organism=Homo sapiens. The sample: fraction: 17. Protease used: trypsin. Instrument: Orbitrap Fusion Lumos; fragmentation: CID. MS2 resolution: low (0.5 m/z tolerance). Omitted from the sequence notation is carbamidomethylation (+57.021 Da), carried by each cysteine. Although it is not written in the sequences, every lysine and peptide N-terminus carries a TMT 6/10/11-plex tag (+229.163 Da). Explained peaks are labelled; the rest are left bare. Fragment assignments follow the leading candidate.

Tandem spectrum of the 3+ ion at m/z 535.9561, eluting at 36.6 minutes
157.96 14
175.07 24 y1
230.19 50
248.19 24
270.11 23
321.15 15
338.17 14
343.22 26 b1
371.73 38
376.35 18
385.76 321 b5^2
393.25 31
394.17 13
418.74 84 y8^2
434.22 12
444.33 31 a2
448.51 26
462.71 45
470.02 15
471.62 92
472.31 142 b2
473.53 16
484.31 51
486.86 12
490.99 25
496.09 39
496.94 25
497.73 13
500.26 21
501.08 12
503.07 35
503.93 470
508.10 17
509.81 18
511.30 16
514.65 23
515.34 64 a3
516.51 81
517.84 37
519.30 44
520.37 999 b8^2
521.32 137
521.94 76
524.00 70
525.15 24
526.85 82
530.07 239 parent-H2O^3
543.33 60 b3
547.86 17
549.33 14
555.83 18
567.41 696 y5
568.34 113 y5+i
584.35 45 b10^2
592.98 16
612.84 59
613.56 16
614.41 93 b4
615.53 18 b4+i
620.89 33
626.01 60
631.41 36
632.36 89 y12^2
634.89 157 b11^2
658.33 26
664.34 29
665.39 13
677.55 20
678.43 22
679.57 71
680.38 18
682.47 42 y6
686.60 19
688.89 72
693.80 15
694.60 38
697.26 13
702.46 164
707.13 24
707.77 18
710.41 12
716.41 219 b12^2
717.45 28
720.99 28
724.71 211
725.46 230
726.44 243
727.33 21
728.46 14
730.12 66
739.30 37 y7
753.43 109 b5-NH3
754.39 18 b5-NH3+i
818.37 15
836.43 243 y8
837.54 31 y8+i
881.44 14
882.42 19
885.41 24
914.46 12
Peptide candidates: {"LEAARPGDAGTYR": "firm"}
Mods: only the fixed ones | Chemical formula: C66[13C]4H113N20[15N]O22 | Error: -0.6 ppm | From protein: Immunoglobulin superfamily member 8 (IGSF8, Q969P0) | Residues: 393-405 | Measured neutral mass: 1604.846 Da